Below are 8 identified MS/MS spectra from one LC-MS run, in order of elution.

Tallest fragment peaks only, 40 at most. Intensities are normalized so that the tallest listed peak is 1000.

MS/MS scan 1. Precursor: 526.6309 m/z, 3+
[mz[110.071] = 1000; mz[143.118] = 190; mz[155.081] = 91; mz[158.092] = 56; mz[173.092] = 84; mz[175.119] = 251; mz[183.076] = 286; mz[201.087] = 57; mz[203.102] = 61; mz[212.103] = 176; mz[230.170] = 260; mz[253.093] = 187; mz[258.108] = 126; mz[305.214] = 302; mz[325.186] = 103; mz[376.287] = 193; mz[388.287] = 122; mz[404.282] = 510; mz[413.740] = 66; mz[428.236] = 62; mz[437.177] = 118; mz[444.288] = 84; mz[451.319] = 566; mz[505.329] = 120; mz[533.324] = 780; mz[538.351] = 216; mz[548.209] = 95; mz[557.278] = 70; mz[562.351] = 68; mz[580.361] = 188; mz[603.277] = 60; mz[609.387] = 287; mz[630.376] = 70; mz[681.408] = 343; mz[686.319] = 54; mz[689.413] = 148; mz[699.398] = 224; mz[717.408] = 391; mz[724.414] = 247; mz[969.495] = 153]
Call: [TMTpro]-VEPSHDASK[TMTpro] (confidence 99%)
Measured neutral mass: 1576.871 Da
What each peak is:
[mz[110.071] = 1000 [imm(H)]; mz[143.118] = 190 [?]; mz[155.081] = 91 [?]; mz[158.092] = 56 [?]; mz[173.092] = 84 [?]; mz[175.119] = 251 [?]; mz[183.076] = 286 [?]; mz[201.087] = 57 [?]; mz[203.102] = 61 [?]; mz[212.103] = 176 [?]; mz[230.170] = 260 [?]; mz[253.093] = 187 [int. HD]; mz[258.108] = 126 [?]; mz[305.214] = 302 [tag ion]; mz[325.186] = 103 [?]; mz[376.287] = 193 [a1]; mz[388.287] = 122 [?]; mz[404.282] = 510 [b1]; mz[413.740] = 66 [?]; mz[428.236] = 62 [?]; mz[437.177] = 118 [int. PSHD]; mz[444.288] = 84 [?]; mz[451.319] = 566 [y1]; mz[505.329] = 120 [a2]; mz[533.324] = 780 [b2]; mz[538.351] = 216 [y2]; mz[548.209] = 95 [?]; mz[557.278] = 70 [?]; mz[562.351] = 68 [?]; mz[580.361] = 188 [?]; mz[603.277] = 60 [?]; mz[609.387] = 287 [y3]; mz[630.376] = 70 [b3]; mz[681.408] = 343 [?]; mz[686.319] = 54 [?]; mz[689.413] = 148 [a4]; mz[699.398] = 224 [b4-18]; mz[717.408] = 391 [b4]; mz[724.414] = 247 [y4]; mz[969.495] = 153 [b6]]

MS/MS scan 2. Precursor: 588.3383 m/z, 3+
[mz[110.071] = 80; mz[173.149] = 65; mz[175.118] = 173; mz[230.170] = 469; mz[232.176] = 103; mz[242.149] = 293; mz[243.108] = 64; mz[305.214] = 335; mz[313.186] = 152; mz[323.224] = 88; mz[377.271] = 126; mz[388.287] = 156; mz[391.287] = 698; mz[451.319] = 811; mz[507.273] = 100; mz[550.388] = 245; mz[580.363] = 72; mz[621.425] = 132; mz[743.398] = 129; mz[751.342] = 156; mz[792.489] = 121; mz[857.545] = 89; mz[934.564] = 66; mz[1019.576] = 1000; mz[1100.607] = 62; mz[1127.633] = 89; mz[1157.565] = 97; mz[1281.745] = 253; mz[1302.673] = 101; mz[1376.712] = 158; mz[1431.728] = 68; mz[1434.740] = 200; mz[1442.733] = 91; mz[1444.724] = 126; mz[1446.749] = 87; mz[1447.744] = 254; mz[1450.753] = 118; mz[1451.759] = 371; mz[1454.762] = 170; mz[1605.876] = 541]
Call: [TMTpro]-SDEDK[TMTpro]EK[TMTpro] (confidence 90%)
Measured neutral mass: 1761.993 Da
What each peak is:
[mz[110.071] = 80 [?]; mz[173.149] = 65 [?]; mz[175.118] = 173 [?]; mz[230.170] = 469 [?]; mz[232.176] = 103 [?]; mz[242.149] = 293 [?]; mz[243.108] = 64 [?]; mz[305.214] = 335 [tag ion]; mz[313.186] = 152 [?]; mz[323.224] = 88 [?]; mz[377.271] = 126 [?]; mz[388.287] = 156 [?]; mz[391.287] = 698 [?]; mz[451.319] = 811 [y1]; mz[507.273] = 100 [b2]; mz[550.388] = 245 [?]; mz[580.363] = 72 [y2]; mz[621.425] = 132 [?]; mz[743.398] = 129 [?]; mz[751.342] = 156 [b4]; mz[792.489] = 121 [?]; mz[857.545] = 89 [?]; mz[934.564] = 66 [?]; mz[1019.576] = 1000 [?]; mz[1100.607] = 62 [?]; mz[1127.633] = 89 [?]; mz[1157.565] = 97 [?]; mz[1281.745] = 253 [?]; mz[1302.673] = 101 [?]; mz[1376.712] = 158 [?]; mz[1431.728] = 68 [?]; mz[1434.740] = 200 [?]; mz[1442.733] = 91 [?]; mz[1444.724] = 126 [?]; mz[1446.749] = 87 [?]; mz[1447.744] = 254 [?]; mz[1450.753] = 118 [?]; mz[1451.759] = 371 [?]; mz[1454.762] = 170 [?]; mz[1605.876] = 541 [?]]

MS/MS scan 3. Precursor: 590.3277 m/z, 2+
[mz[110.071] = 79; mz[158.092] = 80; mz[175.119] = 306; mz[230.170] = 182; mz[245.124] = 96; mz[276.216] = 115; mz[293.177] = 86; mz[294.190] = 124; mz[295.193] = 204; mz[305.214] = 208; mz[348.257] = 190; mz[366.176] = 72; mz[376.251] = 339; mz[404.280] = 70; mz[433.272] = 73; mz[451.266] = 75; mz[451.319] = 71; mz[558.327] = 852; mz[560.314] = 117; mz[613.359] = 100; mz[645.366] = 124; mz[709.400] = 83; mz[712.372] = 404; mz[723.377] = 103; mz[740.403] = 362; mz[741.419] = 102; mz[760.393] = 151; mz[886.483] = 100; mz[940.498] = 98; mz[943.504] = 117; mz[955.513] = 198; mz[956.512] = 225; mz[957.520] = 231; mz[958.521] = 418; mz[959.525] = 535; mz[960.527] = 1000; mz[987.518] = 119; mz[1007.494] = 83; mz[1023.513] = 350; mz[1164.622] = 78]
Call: [TMTpro]-APM[Oxidation]GAGISR (confidence 90%)
Measured neutral mass: 1178.641 Da
What each peak is:
[mz[110.071] = 79 [?]; mz[158.092] = 80 [y1-17]; mz[175.119] = 306 [y1]; mz[230.170] = 182 [?]; mz[245.124] = 96 [y2-17]; mz[276.216] = 115 [?]; mz[293.177] = 86 [?]; mz[294.190] = 124 [?]; mz[295.193] = 204 [?]; mz[305.214] = 208 [tag ion]; mz[348.257] = 190 [a1]; mz[366.176] = 72 [?]; mz[376.251] = 339 [b1]; mz[404.280] = 70 [?]; mz[433.272] = 73 [?]; mz[451.266] = 75 [?]; mz[451.319] = 71 [?]; mz[558.327] = 852 [precursor-64(2+)]; mz[560.314] = 117 [y6]; mz[613.359] = 100 [b4-64]; mz[645.366] = 124 [?]; mz[709.400] = 83 [?]; mz[712.372] = 404 [?]; mz[723.377] = 103 [?]; mz[740.403] = 362 [y8-64]; mz[741.419] = 102 [b6-64]; mz[760.393] = 151 [?]; mz[886.483] = 100 [?]; mz[940.498] = 98 [?]; mz[943.504] = 117 [?]; mz[955.513] = 198 [?]; mz[956.512] = 225 [?]; mz[957.520] = 231 [?]; mz[958.521] = 418 [?]; mz[959.525] = 535 [?]; mz[960.527] = 1000 [?]; mz[987.518] = 119 [b8-18]; mz[1007.494] = 83 [?]; mz[1023.513] = 350 [?]; mz[1164.622] = 78 [?]]

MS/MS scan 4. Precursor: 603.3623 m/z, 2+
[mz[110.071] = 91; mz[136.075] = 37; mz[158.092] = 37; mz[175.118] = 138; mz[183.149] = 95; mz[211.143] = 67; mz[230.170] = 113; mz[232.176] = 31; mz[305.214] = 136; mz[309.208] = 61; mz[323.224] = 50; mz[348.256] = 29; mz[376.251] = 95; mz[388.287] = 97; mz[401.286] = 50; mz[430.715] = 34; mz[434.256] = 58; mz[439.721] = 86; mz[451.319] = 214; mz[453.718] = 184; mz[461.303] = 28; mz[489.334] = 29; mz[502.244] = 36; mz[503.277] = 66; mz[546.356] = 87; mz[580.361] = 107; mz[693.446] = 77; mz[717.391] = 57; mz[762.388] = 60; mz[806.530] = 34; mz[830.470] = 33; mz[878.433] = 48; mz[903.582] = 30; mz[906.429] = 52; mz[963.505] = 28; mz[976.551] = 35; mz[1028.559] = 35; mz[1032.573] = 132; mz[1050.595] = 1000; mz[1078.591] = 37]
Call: [TMTpro]-AIGPLTSSR (confidence 90%)
Measured neutral mass: 1204.710 Da
What each peak is:
[mz[110.071] = 91 [?]; mz[136.075] = 37 [?]; mz[158.092] = 37 [y1-17]; mz[175.118] = 138 [y1]; mz[183.149] = 95 [?]; mz[211.143] = 67 [?]; mz[230.170] = 113 [?]; mz[232.176] = 31 [?]; mz[305.214] = 136 [tag ion]; mz[309.208] = 61 [?]; mz[323.224] = 50 [?]; mz[348.256] = 29 [a1]; mz[376.251] = 95 [b1]; mz[388.287] = 97 [?]; mz[401.286] = 50 [?]; mz[430.715] = 34 [?]; mz[434.256] = 58 [?]; mz[439.721] = 86 [?]; mz[451.319] = 214 [?]; mz[453.718] = 184 [?]; mz[461.303] = 28 [?]; mz[489.334] = 29 [b2]; mz[502.244] = 36 [?]; mz[503.277] = 66 [?]; mz[546.356] = 87 [b3]; mz[580.361] = 107 [?]; mz[693.446] = 77 [?]; mz[717.391] = 57 [y7]; mz[762.388] = 60 [?]; mz[806.530] = 34 [?]; mz[830.470] = 33 [y8]; mz[878.433] = 48 [?]; mz[903.582] = 30 [?]; mz[906.429] = 52 [?]; mz[963.505] = 28 [?]; mz[976.551] = 35 [?]; mz[1028.559] = 35 [?]; mz[1032.573] = 132 [?]; mz[1050.595] = 1000 [?]; mz[1078.591] = 37 [?]]

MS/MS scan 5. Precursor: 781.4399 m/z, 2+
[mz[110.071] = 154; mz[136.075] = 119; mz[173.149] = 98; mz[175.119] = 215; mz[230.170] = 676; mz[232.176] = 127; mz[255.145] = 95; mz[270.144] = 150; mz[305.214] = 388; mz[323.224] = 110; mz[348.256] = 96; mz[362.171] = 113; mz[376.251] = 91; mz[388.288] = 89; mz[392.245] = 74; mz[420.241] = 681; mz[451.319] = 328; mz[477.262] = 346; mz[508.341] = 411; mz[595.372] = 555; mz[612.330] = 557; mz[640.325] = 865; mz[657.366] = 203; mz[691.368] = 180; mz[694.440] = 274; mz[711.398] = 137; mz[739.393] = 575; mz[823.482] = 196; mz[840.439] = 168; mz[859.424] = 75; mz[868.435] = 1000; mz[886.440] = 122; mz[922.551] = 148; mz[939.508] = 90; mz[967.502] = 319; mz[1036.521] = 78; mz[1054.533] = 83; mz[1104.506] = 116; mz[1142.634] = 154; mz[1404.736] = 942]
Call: [TMTpro]-DGYVEVSGK[TMTpro] (confidence 99%)
Measured neutral mass: 1560.865 Da
What each peak is:
[mz[110.071] = 154 [?]; mz[136.075] = 119 [imm(Y)]; mz[173.149] = 98 [?]; mz[175.119] = 215 [?]; mz[230.170] = 676 [?]; mz[232.176] = 127 [?]; mz[255.145] = 95 [?]; mz[270.144] = 150 [?]; mz[305.214] = 388 [tag ion]; mz[323.224] = 110 [?]; mz[348.256] = 96 [?]; mz[362.171] = 113 [?]; mz[376.251] = 91 [?]; mz[388.288] = 89 [?]; mz[392.245] = 74 [a1]; mz[420.241] = 681 [b1]; mz[451.319] = 328 [y1]; mz[477.262] = 346 [b2]; mz[508.341] = 411 [y2]; mz[595.372] = 555 [y3]; mz[612.330] = 557 [a3]; mz[640.325] = 865 [b3]; mz[657.366] = 203 [?]; mz[691.368] = 180 [?]; mz[694.440] = 274 [y4]; mz[711.398] = 137 [a4]; mz[739.393] = 575 [b4]; mz[823.482] = 196 [y5]; mz[840.439] = 168 [a5]; mz[859.424] = 75 [?]; mz[868.435] = 1000 [b5]; mz[886.440] = 122 [?]; mz[922.551] = 148 [y6]; mz[939.508] = 90 [a6]; mz[967.502] = 319 [b6]; mz[1036.521] = 78 [b7-18]; mz[1054.533] = 83 [b7]; mz[1104.506] = 116 [?]; mz[1142.634] = 154 [y8]; mz[1404.736] = 942 [?]]

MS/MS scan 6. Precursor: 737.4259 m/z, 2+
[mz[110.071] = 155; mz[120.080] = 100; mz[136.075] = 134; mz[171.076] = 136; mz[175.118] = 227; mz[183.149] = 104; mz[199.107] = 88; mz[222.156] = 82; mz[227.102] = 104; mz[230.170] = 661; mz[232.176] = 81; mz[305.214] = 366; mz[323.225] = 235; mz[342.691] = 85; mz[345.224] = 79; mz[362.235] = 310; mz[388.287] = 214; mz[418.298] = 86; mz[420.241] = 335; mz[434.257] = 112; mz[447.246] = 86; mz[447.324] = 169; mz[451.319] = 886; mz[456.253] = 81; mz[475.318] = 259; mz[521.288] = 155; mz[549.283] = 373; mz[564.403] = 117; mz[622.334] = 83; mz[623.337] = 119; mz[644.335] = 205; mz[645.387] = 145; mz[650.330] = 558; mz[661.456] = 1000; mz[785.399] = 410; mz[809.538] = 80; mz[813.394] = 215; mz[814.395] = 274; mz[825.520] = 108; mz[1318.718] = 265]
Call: [TMTpro]-DETYPIK[TMTpro] (confidence 99%)
Measured neutral mass: 1472.837 Da
What each peak is:
[mz[110.071] = 155 [?]; mz[120.080] = 100 [?]; mz[136.075] = 134 [imm(Y)]; mz[171.076] = 136 [?]; mz[175.118] = 227 [?]; mz[183.149] = 104 [?]; mz[199.107] = 88 [?]; mz[222.156] = 82 [?]; mz[227.102] = 104 [?]; mz[230.170] = 661 [?]; mz[232.176] = 81 [?]; mz[305.214] = 366 [tag ion]; mz[323.225] = 235 [?]; mz[342.691] = 85 [?]; mz[345.224] = 79 [?]; mz[362.235] = 310 [?]; mz[388.287] = 214 [?]; mz[418.298] = 86 [?]; mz[420.241] = 335 [b1]; mz[434.257] = 112 [?]; mz[447.246] = 86 [?]; mz[447.324] = 169 [?]; mz[451.319] = 886 [y1]; mz[456.253] = 81 [?]; mz[475.318] = 259 [?]; mz[521.288] = 155 [a2]; mz[549.283] = 373 [b2]; mz[564.403] = 117 [y2]; mz[622.334] = 83 [a3]; mz[623.337] = 119 [?]; mz[644.335] = 205 [?]; mz[645.387] = 145 [?]; mz[650.330] = 558 [b3]; mz[661.456] = 1000 [y3]; mz[785.399] = 410 [a4]; mz[809.538] = 80 [?]; mz[813.394] = 215 [b4]; mz[814.395] = 274 [?]; mz[825.520] = 108 [?]; mz[1318.718] = 265 [?]]

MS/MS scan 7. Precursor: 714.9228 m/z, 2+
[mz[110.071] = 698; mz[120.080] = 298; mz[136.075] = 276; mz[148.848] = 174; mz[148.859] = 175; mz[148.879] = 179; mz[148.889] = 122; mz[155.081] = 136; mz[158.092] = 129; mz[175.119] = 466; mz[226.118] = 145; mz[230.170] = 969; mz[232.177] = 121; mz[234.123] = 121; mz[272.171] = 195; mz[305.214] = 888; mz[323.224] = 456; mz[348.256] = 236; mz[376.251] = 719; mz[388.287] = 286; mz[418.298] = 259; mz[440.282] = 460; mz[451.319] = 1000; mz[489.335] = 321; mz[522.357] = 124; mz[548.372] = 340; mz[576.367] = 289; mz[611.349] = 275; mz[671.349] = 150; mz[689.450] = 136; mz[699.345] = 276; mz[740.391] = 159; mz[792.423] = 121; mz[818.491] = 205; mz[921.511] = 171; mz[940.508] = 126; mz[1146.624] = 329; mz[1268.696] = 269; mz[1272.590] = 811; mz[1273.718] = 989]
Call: [TMTpro]-ALSLEC[Carbamidomethyl]K[TMTpro] (confidence 99%)
Measured neutral mass: 1427.831 Da
What each peak is:
[mz[110.071] = 698 [?]; mz[120.080] = 298 [?]; mz[136.075] = 276 [?]; mz[148.848] = 174 [?]; mz[148.859] = 175 [?]; mz[148.879] = 179 [?]; mz[148.889] = 122 [?]; mz[155.081] = 136 [?]; mz[158.092] = 129 [?]; mz[175.119] = 466 [?]; mz[226.118] = 145 [?]; mz[230.170] = 969 [?]; mz[232.177] = 121 [?]; mz[234.123] = 121 [?]; mz[272.171] = 195 [?]; mz[305.214] = 888 [tag ion]; mz[323.224] = 456 [?]; mz[348.256] = 236 [a1]; mz[376.251] = 719 [b1]; mz[388.287] = 286 [?]; mz[418.298] = 259 [?]; mz[440.282] = 460 [?]; mz[451.319] = 1000 [y1]; mz[489.335] = 321 [b2]; mz[522.357] = 124 [?]; mz[548.372] = 340 [a3]; mz[576.367] = 289 [b3]; mz[611.349] = 275 [y2]; mz[671.349] = 150 [?]; mz[689.450] = 136 [b4]; mz[699.345] = 276 [?]; mz[740.391] = 159 [y3]; mz[792.423] = 121 [?]; mz[818.491] = 205 [b5]; mz[921.511] = 171 [?]; mz[940.508] = 126 [y5]; mz[1146.624] = 329 [?]; mz[1268.696] = 269 [?]; mz[1272.590] = 811 [?]; mz[1273.718] = 989 [?]]

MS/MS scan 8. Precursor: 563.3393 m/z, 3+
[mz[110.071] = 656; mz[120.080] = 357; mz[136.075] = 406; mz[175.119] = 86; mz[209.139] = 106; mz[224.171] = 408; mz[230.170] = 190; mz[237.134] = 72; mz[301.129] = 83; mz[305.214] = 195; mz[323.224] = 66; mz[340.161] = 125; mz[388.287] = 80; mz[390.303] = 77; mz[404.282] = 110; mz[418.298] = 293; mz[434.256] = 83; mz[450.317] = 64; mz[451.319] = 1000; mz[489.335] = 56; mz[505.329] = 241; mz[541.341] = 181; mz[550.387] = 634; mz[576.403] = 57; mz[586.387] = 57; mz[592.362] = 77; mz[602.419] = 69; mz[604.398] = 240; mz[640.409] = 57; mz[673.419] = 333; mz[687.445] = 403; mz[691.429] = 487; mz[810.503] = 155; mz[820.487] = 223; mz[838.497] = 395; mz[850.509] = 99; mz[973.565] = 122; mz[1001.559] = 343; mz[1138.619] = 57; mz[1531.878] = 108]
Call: [TMTpro]-ISVSFYHVK[TMTpro] (confidence 99%)
Measured neutral mass: 1686.996 Da
What each peak is:
[mz[110.071] = 656 [imm(H)]; mz[120.080] = 357 [imm(F)]; mz[136.075] = 406 [imm(Y)]; mz[175.119] = 86 [?]; mz[209.139] = 106 [int. HV-28]; mz[224.171] = 408 [?]; mz[230.170] = 190 [?]; mz[237.134] = 72 [int. HV]; mz[301.129] = 83 [int. YH]; mz[305.214] = 195 [tag ion]; mz[323.224] = 66 [?]; mz[340.161] = 125 [?]; mz[388.287] = 80 [?]; mz[390.303] = 77 [a1]; mz[404.282] = 110 [?]; mz[418.298] = 293 [b1]; mz[434.256] = 83 [?]; mz[450.317] = 64 [?]; mz[451.319] = 1000 [y1]; mz[489.335] = 56 [?]; mz[505.329] = 241 [b2]; mz[541.341] = 181 [?]; mz[550.387] = 634 [y2]; mz[576.403] = 57 [a3]; mz[586.387] = 57 [b3-18]; mz[592.362] = 77 [?]; mz[602.419] = 69 [?]; mz[604.398] = 240 [b3]; mz[640.409] = 57 [?]; mz[673.419] = 333 [b4-18]; mz[687.445] = 403 [y3]; mz[691.429] = 487 [b4]; mz[810.503] = 155 [a5]; mz[820.487] = 223 [b5-18]; mz[838.497] = 395 [b5]; mz[850.509] = 99 [y4]; mz[973.565] = 122 [a6]; mz[1001.559] = 343 [b6]; mz[1138.619] = 57 [b7]; mz[1531.878] = 108 [?]]

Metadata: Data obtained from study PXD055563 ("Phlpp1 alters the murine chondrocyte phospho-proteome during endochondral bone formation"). The specimen is from Mus musculus. Recorded for this sample: material: chondrocytes; extract: total protein (unenriched); fraction: 10. Peptides were produced with trypsin as the protease. Data were collected on Orbitrap Fusion Lumos.